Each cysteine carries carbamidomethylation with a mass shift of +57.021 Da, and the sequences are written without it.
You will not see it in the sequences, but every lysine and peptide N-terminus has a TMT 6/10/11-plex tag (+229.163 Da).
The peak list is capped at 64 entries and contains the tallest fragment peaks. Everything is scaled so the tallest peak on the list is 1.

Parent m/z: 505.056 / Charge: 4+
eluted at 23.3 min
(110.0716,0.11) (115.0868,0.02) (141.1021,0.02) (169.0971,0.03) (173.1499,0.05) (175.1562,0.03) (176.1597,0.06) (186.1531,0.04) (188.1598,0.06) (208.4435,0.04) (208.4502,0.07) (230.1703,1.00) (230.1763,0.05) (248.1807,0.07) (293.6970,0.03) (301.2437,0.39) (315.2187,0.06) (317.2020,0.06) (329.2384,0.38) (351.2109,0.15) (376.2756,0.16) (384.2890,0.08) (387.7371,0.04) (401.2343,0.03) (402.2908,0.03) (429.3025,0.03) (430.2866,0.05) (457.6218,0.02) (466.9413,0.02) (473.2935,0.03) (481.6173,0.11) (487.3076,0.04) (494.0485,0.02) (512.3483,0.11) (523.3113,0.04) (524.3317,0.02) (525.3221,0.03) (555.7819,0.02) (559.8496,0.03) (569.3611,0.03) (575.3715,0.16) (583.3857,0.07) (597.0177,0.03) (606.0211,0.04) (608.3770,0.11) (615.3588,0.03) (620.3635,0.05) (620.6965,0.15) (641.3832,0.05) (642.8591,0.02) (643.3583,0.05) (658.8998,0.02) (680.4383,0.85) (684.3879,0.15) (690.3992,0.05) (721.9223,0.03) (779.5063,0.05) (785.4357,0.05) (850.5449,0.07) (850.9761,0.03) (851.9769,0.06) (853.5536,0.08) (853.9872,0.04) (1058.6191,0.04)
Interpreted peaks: 230.1703: whole tag | 293.6970: b3++ | 317.2020: b1 | 351.2109: b4++ | 376.2756: y1 | 402.2908: a2 | 430.2866: b2 | 481.6173: b9+++ | 487.3076: y2-NH3 | 524.3317: y5++ | 559.8496: y6++ | 569.3611: b3-NH3 | 575.3715: y3 | 608.3770: y7++ | 641.3832: internal PAKN[Deamidated] | 658.8998: y8++ | 684.3879: b4-NH3 | 690.3992: y4 | 721.9223: b9++ | 785.4357: b5-NH3
Shortlist:
1) SIRDTPAKN[Deamidated]AQK (0.99)
PTMs: deamidation on N9
Molecular formula: C79[13C]12H156N21[15N]3O26
Intensity explained: 39%
Backbone bonds with an ion: 10 of 11
Protein match: Nucleophosmin (NPM1, P06748)
Location: 195-206
Precursor neutral mass: 2016.195 Da

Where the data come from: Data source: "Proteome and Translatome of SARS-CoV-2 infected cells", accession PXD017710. The sample is from Homo sapiens. Protease for the digest: trypsin. Acquisition: HCD on Q Exactive HF.